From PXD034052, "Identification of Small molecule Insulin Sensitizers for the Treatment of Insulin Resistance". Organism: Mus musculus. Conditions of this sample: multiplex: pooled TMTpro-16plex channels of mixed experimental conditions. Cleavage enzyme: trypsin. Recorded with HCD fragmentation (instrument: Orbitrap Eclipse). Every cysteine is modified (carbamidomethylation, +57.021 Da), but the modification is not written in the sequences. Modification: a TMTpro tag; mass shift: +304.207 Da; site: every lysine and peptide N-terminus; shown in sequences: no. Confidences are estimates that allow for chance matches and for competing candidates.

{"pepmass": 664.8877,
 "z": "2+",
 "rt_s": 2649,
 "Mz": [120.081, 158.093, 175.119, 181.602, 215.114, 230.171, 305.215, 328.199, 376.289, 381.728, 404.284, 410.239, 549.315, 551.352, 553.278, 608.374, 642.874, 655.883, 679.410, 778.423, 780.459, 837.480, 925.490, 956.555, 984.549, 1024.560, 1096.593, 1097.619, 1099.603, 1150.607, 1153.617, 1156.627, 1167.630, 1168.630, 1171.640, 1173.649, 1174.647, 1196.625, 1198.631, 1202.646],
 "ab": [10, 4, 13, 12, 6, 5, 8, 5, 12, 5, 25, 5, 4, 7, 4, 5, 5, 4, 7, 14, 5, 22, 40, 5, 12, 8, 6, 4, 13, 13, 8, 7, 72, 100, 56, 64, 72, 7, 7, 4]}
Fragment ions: 175.12 is y1+, 549.32 is y5+, 778.42 is y8+, 925.49 is y9+, 404.28 is b1+, 551.35 is b2+, 608.37 is b3+, 679.41 is b4+, 780.46 is b5+, 837.48 is b6+, 984.55 is b7+, 158.09 is y1-NH3+, 215.11 is y2-NH3+, 328.20 is y3-NH3+, 376.29 is a1+, 956.56 is a7+, 655.88 is precursor-H2O++, 120.08 is F immonium, 305.22 is tag ion
Leading candidate: VFGATGFLGR
ID confidence: 99%
Chemical formula: C56[13C]7H98N14[15N]2O15
Error: +2.7 ppm
Cleavages seen: 8 of 9
From protein: NADH dehydrogenase [ubiquinone] 1 alpha subcomplex subunit 9, mitochondrial (Ndufa9, Q9DC69)
Residues: 58-67
Species: Mus musculus
Precursor neutral mass: 1327.761 Da
Cleavage: one end was not made by the enzyme